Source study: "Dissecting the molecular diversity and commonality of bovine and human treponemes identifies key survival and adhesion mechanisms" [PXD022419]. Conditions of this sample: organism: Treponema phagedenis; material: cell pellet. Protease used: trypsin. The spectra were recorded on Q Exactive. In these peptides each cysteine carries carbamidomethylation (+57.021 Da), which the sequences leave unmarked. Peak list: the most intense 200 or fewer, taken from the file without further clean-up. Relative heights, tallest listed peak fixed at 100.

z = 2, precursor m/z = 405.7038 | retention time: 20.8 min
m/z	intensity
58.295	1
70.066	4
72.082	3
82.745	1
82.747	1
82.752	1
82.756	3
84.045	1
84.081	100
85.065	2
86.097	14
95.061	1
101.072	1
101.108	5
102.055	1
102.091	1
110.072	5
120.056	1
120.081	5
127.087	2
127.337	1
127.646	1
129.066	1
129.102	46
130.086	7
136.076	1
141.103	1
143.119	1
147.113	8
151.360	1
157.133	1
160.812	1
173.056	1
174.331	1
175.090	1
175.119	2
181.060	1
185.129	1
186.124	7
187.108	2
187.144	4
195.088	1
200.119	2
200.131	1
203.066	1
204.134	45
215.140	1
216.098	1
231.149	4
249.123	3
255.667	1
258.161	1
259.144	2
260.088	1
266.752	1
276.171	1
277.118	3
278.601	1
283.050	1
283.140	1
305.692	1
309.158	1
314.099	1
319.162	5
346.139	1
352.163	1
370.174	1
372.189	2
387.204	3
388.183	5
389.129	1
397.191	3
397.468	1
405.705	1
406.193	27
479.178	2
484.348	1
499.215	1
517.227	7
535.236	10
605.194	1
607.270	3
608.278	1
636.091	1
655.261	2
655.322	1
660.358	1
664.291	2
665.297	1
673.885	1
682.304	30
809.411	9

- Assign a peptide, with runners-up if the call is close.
  1. KFESDGK (prob. 0.99)

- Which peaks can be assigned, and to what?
  84.05 imm(E-H2O) | 84.08 imm(K-NH3) | 101.11 a1 | 102.06 imm(E) | 120.08 imm(F) | 129.10 y1-H2O | 130.09 y1-NH3 | 147.11 y1 | 186.12 y2-H2O | 187.11 y2-NH3 | 195.09 y4-NH3^2 | 204.13 y2 | 258.16 b2-H2O | 259.14 b2-NH3 | 260.09 SDG internal | 276.17 b2 | 319.16 y3 | 387.20 b3-H2O | 388.18 b3-NH3 | 389.13 ESDG internal | 397.19 p-NH3^2 | 405.71 p^2 | 479.18 FESD internal | 517.23 y5-H2O | 535.24 y5 | 607.27 b5 | 608.28 b5 13C | 664.29 b6 | 665.30 b6 13C | 682.30 y6